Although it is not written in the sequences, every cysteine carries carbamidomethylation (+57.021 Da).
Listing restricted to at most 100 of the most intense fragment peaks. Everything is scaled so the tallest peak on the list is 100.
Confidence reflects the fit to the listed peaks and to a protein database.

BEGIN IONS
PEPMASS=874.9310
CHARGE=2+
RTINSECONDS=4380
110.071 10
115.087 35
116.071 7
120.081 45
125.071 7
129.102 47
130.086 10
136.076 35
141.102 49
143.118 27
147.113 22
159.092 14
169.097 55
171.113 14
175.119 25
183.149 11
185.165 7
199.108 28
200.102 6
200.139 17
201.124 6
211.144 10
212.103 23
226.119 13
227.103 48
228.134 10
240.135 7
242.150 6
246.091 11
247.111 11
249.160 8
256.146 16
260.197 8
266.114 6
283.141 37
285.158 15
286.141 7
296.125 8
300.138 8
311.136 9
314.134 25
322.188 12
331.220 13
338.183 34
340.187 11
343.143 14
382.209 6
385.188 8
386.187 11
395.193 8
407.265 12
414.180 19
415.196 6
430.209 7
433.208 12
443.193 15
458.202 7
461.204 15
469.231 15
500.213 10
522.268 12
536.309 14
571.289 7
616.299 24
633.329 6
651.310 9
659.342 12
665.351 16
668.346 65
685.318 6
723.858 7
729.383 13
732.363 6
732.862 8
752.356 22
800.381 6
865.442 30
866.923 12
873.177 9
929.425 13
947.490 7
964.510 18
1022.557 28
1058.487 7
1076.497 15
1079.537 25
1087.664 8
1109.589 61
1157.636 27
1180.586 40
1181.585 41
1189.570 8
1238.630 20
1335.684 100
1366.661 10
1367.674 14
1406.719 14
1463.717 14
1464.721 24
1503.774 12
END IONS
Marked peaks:
- imm. F, 120.08
- y1-H2O, 129.10
- y1-NH3, 130.09
- y1, 147.11
- b3, 246.09
- y2, 260.20
- int PES-H2O, 296.13
- int MPA, 300.14
- int PES, 314.13
- int PIE, 340.19
- b4, 343.14
- a5, 386.19
- int PAPE, 395.19
- y3, 407.27
- b5, 414.18
- int PESF, 461.20
- int PIEE, 469.23
- y4, 536.31
- int PIEEF, 616.30
- y11-H2O++, 659.34
- y5, 665.35
- y11++, 668.35
- int PIEEFI, 729.38
- y8, 1022.56
- y9, 1109.59
- y10, 1238.63
- y11, 1335.68
- y12, 1406.72
- y13, 1503.77
Candidate: GGMPAPESFPIEEFIK
Probability correct: 0.99
Theoretical neutral mass: 1747.8491 Da | Precursor mass error: -0.9 ppm | Share of listed intensity explained: 37% | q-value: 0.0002 | Neutral mass: 1747.847 Da | Cleavage: one end was not made by the enzyme

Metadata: Cleavage enzyme: trypsin. These are HCD spectra acquired on Orbitrap Exploris 480.